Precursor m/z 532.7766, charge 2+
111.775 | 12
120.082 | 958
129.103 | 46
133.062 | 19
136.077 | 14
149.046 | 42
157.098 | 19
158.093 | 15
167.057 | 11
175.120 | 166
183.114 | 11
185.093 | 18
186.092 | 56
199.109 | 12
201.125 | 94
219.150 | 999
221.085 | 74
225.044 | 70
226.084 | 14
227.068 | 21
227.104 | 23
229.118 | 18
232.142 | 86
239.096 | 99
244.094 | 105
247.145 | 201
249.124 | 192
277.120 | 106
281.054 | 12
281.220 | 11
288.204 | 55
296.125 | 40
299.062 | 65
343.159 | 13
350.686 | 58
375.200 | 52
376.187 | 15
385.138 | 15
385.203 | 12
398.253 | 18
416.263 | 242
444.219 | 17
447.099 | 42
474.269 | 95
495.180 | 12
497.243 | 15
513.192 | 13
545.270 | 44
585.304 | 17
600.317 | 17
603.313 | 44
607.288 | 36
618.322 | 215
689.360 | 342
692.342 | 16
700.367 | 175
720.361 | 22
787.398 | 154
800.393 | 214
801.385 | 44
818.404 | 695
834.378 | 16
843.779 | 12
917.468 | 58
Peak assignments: 175.120 (y1), 288.204 (y2), 416.263 (y3), 618.322 (y5), 689.360 (y6), 818.404 (y7), 917.468 (y8), 247.145 (b2), 376.187 (b3), 158.093 (y1-NH3), 398.253 (y3-H2O), 600.317 (y5-H2O), 800.393 (y7-H2O), 219.150 (a2), 201.125 (internal VE-CO), 229.118 (internal VE), 244.094 (internal DQ), 120.082 (Imm-F)
Interpretation: FVEASDQIR
Chance of being right: 0.99
Molecular formula: C46H73N13O16 | Monoisotopic mass: 1063.5298 Da | Explained intensity: 69% | Source protein: Serpin B10 (SERPINB10, P48595) | Position in protein: 143-151 | Organism: Homo sapiens | Measured neutral mass: 1063.539 Da

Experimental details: This one is from Homo sapiens. Fragmentation method: HCD.